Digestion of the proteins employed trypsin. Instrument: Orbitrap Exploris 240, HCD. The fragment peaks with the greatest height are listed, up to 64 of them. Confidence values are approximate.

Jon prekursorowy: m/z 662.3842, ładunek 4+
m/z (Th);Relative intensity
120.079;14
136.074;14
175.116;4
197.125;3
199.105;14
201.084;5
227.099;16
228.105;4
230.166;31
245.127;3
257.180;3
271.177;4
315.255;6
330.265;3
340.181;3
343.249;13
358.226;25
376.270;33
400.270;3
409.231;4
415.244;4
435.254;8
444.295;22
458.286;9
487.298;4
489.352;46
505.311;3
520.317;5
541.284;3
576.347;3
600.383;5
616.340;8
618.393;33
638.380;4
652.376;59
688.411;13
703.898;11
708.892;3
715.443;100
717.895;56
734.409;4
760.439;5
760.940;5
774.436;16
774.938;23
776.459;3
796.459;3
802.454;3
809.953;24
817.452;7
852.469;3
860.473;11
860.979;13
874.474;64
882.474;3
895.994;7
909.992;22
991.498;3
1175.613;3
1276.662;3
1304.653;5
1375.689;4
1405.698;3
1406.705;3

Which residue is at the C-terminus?
Lysine, symbol K.

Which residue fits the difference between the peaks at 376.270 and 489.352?
With a residue mass of 113.084, leucine or isoleucine (L/I) matches the gap of 113.082.

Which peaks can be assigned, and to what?
376.270: y1; 489.352: y2; 618.393: y3; 715.443: y4; 358.226: y4++; 343.249: b1; 444.295: b2; 688.411: b4; 817.452: b5; 652.376: b7++; 717.895: b8++; 774.436: b9++; 809.953: b10++; 874.474: b11++; 909.992: b12++; 600.383: y3-H2O; 708.892: b8-H2O++; 315.255: a1; 199.105: int. TP; 201.084: int. AE; 227.099: int. PE; 245.127: int. MI; 340.181: int. IPE; 487.298: int. EK(tmt); 616.340: int. EEK(tmt); 991.498: int. PFEEK(tmt)M; 120.079: imm(F); 230.166: tag ion; 774.938: b9++ isotope

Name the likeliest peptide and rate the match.
(tmt)-ITPFEEK(tmt)MIAEAIPELK(tmt) - almost certain

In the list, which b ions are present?
b1, b2, b4, b5, b7, b8, b9, b10, b11 and b12.

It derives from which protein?
Malate dehydrogenase, mitochondrial (Mdh2, P08249), residues 308 to 324.